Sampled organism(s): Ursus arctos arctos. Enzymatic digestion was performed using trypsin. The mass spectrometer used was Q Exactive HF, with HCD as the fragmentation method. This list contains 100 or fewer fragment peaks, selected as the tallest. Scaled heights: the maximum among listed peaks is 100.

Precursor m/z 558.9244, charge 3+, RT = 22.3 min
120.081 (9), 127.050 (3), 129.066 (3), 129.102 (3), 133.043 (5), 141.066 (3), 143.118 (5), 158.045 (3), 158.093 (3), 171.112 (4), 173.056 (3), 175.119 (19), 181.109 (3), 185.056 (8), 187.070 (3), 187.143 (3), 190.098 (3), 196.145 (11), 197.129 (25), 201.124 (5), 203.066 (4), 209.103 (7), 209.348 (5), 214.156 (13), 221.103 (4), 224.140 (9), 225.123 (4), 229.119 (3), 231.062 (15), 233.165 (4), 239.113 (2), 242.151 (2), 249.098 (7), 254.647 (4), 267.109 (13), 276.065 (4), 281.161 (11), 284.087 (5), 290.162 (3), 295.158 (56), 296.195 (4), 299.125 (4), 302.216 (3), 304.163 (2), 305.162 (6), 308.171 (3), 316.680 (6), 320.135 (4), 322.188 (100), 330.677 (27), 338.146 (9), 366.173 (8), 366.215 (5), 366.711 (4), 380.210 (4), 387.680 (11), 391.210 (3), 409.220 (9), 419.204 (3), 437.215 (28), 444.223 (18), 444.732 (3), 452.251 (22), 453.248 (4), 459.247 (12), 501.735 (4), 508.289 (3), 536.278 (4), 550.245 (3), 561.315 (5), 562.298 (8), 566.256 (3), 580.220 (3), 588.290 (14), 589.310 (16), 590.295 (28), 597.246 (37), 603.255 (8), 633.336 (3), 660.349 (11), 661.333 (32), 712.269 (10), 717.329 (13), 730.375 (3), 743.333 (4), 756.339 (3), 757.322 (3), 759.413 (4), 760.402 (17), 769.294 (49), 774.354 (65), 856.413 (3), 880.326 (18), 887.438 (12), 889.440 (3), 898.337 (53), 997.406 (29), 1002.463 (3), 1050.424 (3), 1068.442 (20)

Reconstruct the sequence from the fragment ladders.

Precursor m/z 558.9244, charge 3+, neutral mass 1673.751 Da.

Reading from the C-terminal end, the y series starts at water plus a proton (19.018):
y1 175.119: +156.101 = R
y2 322.188: +147.069 = F
y3 437.215: +115.027 = D
y4 597.246: +160.031 = C(+57.02)
y5 712.269: +115.023 = D
y6 769.294: +57.025 = G
y7 898.337: +129.043 = E
y8 997.406: +99.069 = V
y9 1068.442: +71.036 = A
MH+ exceeds the last y ion by 606.32, corresponding to a gap (residues unknown)

These steps get as far as <606.32>AVEGDC[Carbamidomethyl]DFR, leaving the gaps open.

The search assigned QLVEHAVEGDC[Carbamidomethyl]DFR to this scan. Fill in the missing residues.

The gap of 606.32 is QLVEH, calculated 606.313.
Calculated mass 1673.747 Da; observed 1673.751 Da.

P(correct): 0.99
Marked peaks: Imm-F 120.081 | Imm-C(cam) 133.043 | internal AV-CO 143.118 | y1-NH3 158.093 | internal AV 171.112 | internal GD 173.056 | y1 175.119 | internal HA-CO 181.109 | internal EG 187.070 | internal VE-CO 201.124 | internal HA 209.103 | a2 214.156 | b2-H2O 224.140 | b2-NH3 225.123 | internal VE 229.119 | internal EH-CO 239.113 | b2 242.151 | internal EH-H2O 249.098 | internal EH 267.109 | internal DC[Carbamidomethyl] 276.065 | b5-H2O^2 295.158 | y4^2 299.125 | b5^2 304.163 | y2-NH3 305.162 | internal HAV 308.171 | internal EHA-H2O 320.135 | y2 322.188 | b6-H2O^2 330.677 | internal EHA 338.146 | b7-H2O^2 380.210 | y3-H2O 419.204 | y3 437.215 | b8-H2O^2 444.732 | b4-H2O 452.251 | y4-NH3 580.220 | b5-H2O 589.310 | b5-NH3 590.295 | y4 597.246 | y10^2 603.255 | b6-H2O 660.349 | b6-NH3 661.333 | y5 712.269 | b7-H2O 759.413 | b7-NH3 760.402 | y6 769.294 | y7-H2O 880.326 | b8-NH3 889.440 | y7 898.337 | y8 997.406 | y9-H2O 1050.424 | y9 1068.442